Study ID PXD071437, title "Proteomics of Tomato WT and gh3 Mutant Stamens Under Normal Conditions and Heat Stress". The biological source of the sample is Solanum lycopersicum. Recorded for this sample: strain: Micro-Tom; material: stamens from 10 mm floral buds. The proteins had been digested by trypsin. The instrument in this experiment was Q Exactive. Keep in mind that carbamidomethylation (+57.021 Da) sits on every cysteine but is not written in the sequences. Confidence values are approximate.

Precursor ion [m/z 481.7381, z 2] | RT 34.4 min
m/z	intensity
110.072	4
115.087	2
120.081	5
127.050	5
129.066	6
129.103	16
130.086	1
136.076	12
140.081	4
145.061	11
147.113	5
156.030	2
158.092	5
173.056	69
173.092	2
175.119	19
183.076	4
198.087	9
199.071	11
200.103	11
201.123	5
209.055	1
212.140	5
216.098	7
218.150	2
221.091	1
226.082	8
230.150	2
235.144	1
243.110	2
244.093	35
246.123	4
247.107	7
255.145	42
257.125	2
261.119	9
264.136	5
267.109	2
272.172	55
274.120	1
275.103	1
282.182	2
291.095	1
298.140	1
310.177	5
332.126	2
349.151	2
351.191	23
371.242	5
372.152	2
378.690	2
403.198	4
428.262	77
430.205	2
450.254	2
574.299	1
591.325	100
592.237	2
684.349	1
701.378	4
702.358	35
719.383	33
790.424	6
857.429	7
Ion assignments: y1 +R (175.119), y2 +P (272.172), y3 +V (371.242), y4 +G (428.262), y5 +Y (591.325), y6 +Q (719.383), y7 +A (790.424), b2 +DG (173.056), b3 +A (244.093), b4 +Q (372.152), b6 +YG (592.237), y1-NH3 (158.092), y2-NH3 (255.145), y5-NH3 (574.299), y6-NH3 (702.358), b3-H2O (226.082), a2 (145.061), a3 (216.098), int. GA (129.066), int. AQ (200.103), int. YG (221.091), int. GAQ (257.125), int. QYG (349.151), Y immonium (136.076)
Candidate: DGAQYGVPR (confidence 99%)
Modified residues: none | Molecular formula: C41H63N13O14 | Calculated monoisotopic mass: 961.4617 Da | Precursor error: -0.1 ppm | Intensity explained: 76% | Backbone bonds with an ion: 7 of 8 | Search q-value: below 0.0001